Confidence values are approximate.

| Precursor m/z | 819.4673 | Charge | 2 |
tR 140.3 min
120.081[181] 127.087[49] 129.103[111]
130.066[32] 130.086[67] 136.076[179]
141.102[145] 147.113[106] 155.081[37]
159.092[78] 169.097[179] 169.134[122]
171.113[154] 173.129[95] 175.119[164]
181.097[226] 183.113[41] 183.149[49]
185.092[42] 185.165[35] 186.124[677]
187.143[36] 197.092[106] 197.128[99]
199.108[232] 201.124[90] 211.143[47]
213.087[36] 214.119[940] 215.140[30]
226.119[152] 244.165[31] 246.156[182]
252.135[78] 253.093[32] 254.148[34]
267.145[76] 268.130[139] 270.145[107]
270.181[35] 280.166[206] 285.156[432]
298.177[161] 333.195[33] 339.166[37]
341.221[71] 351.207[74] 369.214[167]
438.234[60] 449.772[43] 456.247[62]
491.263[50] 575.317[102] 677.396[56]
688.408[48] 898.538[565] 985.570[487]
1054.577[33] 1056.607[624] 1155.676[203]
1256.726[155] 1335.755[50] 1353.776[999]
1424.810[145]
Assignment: NVAPTVASPLLSLEAR
Confidence in the match: confident, 99%
PTMs: none
Calculated mass: 1636.9148 Da
Precursor mass error: +3.2 ppm
Matched intensity: 81%
Backbone bonds with an ion: 10 of 15
From protein: SH3 domain-containing protein (eps-8, A0A4V6M3U0)
Protein positions: 393-408
Protein's organism: Caenorhabditis elegans
Measured neutral mass: 1636.920 Da
Peaks accounted for: 141.10 -> internal AP-CO, 169.10 -> internal AP, 171.11 -> internal VA, 173.13 -> internal TV-CO, 175.12 -> y_1, 181.10 -> internal PT-H2O, 183.11 -> internal TV-H2O, 183.15 -> internal PL-CO, 185.09 -> internal SP, 186.12 -> a_2, 197.09 -> b_2-NH3, 199.11 -> internal PT, 201.12 -> internal TV, 211.14 -> internal PL, 214.12 -> b_2, 246.16 -> y_2, 252.14 -> internal APT-H2O, 267.15 -> b_3-H2O, 268.13 -> b_3-NH3, 270.15 -> internal APT, 280.17 -> internal PTV-H2O, 285.16 -> b_3, 298.18 -> internal PTV, 369.21 -> internal VAPT, 449.77 -> y_8 2+, 456.25 -> internal PTVAS, 575.32 -> y_5, 677.40 -> y_13 2+, 898.54 -> y_8, 985.57 -> y_9, 1056.61 -> y_10, 1155.68 -> y_11, 1256.73 -> y_12, 1335.76 -> y_13-H2O, 1353.78 -> y_13, 1424.81 -> y_14

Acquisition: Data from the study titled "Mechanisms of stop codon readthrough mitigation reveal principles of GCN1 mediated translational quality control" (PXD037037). Organisms in this study: Caenorhabditis elegans and Homo sapiens. Enzyme: trypsin. Instrument: Q Exactive HF; fragmentation: HCD.